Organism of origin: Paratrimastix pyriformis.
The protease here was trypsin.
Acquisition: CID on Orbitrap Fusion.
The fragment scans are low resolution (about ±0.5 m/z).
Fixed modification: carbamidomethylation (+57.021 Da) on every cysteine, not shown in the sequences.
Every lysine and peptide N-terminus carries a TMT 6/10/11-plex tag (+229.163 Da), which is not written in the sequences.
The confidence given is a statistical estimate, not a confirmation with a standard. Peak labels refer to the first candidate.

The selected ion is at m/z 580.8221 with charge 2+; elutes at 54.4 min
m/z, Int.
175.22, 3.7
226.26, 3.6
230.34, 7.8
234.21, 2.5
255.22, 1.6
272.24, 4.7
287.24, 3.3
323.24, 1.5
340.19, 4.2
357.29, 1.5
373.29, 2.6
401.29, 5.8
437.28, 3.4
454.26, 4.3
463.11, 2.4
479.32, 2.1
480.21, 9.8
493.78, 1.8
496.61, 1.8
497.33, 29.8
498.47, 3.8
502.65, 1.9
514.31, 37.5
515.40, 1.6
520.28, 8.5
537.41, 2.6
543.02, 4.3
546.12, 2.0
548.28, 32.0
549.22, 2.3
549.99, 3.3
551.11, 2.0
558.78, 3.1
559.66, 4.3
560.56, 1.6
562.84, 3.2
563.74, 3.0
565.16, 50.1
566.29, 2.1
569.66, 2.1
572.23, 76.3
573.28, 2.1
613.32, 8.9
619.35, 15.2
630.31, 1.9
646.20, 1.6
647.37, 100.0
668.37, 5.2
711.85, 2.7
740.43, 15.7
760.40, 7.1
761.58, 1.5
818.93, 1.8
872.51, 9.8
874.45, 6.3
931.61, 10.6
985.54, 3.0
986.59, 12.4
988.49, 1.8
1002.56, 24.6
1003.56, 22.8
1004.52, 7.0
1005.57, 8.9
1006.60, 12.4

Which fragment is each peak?
175.22 → y(1)
514.31 → y(4)
613.32 → y(5)
760.40 → y(6)
874.45 → y(7)
287.24 → b(1)
401.29 → b(2)
548.28 → b(3)
647.37 → b(4)
872.51 → b(6)
986.59 → b(7)
497.33 → y(4)-NH3
630.31 → b(4)-NH3
373.29 → a(2)
520.28 → a(3)
619.35 → a(4)
572.23 → prec-H2O²⁺
498.47 → y(4)-NH3 M+1
515.40 → y(4) M+1
549.22 → b(3) M+1
761.58 → y(6) M+1

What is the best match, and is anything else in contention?
GNFVPQNR
Chance of being right: 99%

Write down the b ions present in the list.
b1, b2, b3, b4, b6 and b7.

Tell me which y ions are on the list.
y1, y4, y5, y6 and y7.

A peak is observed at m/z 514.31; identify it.
m/z 514.31 is y(4): the last 4 residues (PQNR), charge 1+.

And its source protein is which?
UDP-N-acetylglucosamine--dolichyl-phosphate N-acetylglucosaminephosphotransferase (PAPYR_813, A0ABQ8UUJ2), residues 217 to 224.